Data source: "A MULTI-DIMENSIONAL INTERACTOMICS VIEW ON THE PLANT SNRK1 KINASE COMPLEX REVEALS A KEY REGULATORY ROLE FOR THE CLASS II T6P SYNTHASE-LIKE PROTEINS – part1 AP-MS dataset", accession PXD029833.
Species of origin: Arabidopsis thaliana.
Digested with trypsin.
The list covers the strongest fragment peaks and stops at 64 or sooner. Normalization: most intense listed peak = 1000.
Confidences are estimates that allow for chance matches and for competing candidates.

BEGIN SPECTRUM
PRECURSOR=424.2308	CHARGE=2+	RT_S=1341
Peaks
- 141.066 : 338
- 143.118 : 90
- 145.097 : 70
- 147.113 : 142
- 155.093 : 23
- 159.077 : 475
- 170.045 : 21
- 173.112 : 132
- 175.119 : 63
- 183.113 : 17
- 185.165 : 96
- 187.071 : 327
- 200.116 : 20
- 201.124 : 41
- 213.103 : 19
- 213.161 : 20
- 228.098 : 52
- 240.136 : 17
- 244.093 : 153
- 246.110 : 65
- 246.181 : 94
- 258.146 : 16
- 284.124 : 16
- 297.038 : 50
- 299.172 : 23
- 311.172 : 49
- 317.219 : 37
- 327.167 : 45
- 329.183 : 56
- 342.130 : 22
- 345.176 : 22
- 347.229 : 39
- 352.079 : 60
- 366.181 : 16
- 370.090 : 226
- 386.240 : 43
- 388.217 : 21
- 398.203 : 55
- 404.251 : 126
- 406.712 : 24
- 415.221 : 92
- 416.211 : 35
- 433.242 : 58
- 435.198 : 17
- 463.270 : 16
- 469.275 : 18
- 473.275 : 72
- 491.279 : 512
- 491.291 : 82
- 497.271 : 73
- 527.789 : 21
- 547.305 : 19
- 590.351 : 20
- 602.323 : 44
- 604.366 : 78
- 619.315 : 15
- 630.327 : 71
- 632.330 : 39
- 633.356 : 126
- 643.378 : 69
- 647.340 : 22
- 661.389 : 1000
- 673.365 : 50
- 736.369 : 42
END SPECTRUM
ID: GEGLSGTVK
Reliability: very strong, 99%
PTMs: none
Molecular formula: C35H62N10O14
Precursor mass error: +2.8 ppm
Explained intensity: 59%
Precursor neutral mass: 846.447 Da
Order not shown by the fragments: G1-E2
Ions assigned:
ion	m/z
y1	147.113
a2	159.077
LS-H2O internal	183.113
b2	187.071
LS internal	201.124
SGT-H2O internal	228.098
GLS-H2O internal	240.136
b3	244.093
SGT internal	246.110
y2	246.181
GLS internal	258.146
SGTV internal	345.176
y3	347.229
y4-H2O	386.240
y4	404.251
parent-H2O^2	415.221
y5-H2O	473.275
y5	491.279
y6	604.366
y7-H2O	643.378
y7	661.389